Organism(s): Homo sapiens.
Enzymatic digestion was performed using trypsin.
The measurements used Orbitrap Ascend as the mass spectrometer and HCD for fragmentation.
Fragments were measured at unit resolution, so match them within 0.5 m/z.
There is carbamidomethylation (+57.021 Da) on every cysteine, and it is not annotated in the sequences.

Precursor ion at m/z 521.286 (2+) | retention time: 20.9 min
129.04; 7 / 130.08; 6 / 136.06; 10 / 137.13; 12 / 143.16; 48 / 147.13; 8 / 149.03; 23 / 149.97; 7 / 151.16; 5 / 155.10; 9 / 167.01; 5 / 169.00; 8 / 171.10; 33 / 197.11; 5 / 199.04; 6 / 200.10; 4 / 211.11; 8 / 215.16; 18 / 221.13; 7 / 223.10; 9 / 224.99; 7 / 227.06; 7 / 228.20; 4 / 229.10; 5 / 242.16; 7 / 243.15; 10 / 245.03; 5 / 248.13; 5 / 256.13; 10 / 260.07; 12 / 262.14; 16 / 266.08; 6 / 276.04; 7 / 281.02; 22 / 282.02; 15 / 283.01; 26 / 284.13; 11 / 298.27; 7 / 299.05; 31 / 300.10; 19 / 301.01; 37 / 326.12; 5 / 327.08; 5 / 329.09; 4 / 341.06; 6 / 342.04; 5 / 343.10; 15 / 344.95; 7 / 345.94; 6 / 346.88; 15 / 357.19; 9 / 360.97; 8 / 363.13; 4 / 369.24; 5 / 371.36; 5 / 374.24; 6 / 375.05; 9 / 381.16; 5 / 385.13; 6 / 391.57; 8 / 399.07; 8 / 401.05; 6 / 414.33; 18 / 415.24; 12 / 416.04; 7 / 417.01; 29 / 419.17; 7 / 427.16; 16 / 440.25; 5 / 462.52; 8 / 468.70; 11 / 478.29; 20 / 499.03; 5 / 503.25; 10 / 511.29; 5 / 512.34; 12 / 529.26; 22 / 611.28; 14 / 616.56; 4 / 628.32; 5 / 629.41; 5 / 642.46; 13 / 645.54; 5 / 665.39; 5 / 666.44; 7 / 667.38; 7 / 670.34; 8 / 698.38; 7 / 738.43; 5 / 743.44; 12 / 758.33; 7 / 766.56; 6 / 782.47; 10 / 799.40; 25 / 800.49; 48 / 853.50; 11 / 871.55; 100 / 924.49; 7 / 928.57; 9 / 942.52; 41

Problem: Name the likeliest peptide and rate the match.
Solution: VAAGTLDASTK[Label:13C(6)15N(2)] (prob. 99%)

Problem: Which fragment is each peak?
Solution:
* 155.10 = y1
* 256.13 = y2
* 343.10 = y3
* 414.33 = y4
* 529.26 = y5
* 642.46 = y6
* 743.44 = y7
* 800.49 = y8
* 871.55 = y9
* 942.52 = y10
* 171.10 = b2
* 242.16 = b3
* 299.05 = b4
* 628.32 = b7
* 137.13 = y1-H2O
* 511.29 = y5-H2O
* 782.47 = y8-H2O
* 853.50 = y9-H2O
* 924.49 = y10-H2O
* 143.16 = a2
* 512.34 = precursor-H2O++

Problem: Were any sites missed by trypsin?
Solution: The peptide contains none.

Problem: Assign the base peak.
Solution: The m/z 871.55 peak is y9, meaning the last 9 residues (AGTLDASTK), charge 1+.

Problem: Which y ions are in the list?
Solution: y1, y2, y3, y4, y5, y6, y7, y8, y9 and y10.

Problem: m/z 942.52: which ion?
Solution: m/z 942.52 is y10: the last 10 residues (AAGTLDASTK), charge 1+.